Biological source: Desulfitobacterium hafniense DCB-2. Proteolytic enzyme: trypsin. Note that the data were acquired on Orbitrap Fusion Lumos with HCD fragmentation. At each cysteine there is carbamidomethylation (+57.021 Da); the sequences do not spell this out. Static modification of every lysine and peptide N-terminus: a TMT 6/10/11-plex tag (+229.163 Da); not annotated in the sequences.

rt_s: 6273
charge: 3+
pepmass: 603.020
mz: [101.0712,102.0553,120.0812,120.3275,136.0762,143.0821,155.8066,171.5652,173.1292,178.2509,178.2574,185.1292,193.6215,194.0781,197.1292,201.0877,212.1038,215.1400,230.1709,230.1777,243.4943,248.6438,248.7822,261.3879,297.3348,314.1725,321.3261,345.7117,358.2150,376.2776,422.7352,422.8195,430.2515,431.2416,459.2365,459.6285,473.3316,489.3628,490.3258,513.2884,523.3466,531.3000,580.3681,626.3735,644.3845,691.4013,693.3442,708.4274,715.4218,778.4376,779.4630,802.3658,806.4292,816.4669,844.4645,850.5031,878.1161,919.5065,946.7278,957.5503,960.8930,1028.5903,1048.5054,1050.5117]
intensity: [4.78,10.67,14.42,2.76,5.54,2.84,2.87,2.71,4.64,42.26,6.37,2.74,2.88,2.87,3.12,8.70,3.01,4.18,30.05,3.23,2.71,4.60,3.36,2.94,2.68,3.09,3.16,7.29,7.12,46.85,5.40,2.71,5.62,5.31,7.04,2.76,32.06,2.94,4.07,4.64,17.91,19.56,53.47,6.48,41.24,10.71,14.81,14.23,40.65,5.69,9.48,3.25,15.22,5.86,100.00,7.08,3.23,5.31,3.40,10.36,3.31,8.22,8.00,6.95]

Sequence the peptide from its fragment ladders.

The uncharged mass of the precursor at m/z 603.020 (3+) is 1806.038 Da.

Reading the y ions from the C-terminus, with water plus a proton (19.018) as the start:
y1 376.2776: +357.2598 = K(+229.16)
y2 523.3466: +147.0690 = F
y3 580.3681: +57.0215 = G
y4 708.4274: +128.0593 = Q
y5 779.4630: +71.0356 = A
y6 850.5031: +71.0401 = A
Spacing between the final y ion and MH+: 956.54 = a gap of unknown composition

The b series is read from the N-terminus and starts from a proton (1.007):
b2 430.2515: +429.2442 = maybe A + E, after taking off the terminal +229.16; order not shown
b3 531.3000: +101.0485 = T
b4 644.3845: +113.0845 = L/I
b5 715.4218: +71.0373 = A
b6 844.4645: +129.0427 = E
b7 957.5503: +113.0858 = L/I
b8 1028.5903: +71.0400 = A

Combined: [429.2442 Da]TLAELAAQGFK. These steps give only the mass of each gap. I and L are not distinguished.

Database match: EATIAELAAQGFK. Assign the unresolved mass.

- [TMT6plex]-EA: calculated 429.243, observed 429.2442
The peptide's calculated mass is 1806.029 Da.

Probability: 0.99
Identified fragments: 101.0712 is imm(Q); 102.0553 is imm(E); 120.0812 is imm(F); 143.0821 is internal-AA; 185.1292 is internal-IA; 197.1292 is internal-TI-18; 201.0877 is internal-AE; 215.1400 is internal-TI; 230.1709 is cleaved tag; 314.1725 is internal-IAE; 376.2776 is y(1); 430.2515 is b(2); 513.2884 is b(3)-18; 523.3466 is y(2); 531.3000 is b(3); 580.3681 is y(3); 626.3735 is b(4)-18; 644.3845 is b(4); 691.4013 is y(4)-17; 708.4274 is y(4); 715.4218 is b(5); 779.4630 is y(5); 816.4669 is a(6); 844.4645 is b(6); 850.5031 is y(6); 957.5503 is b(7); 1028.5903 is b(8)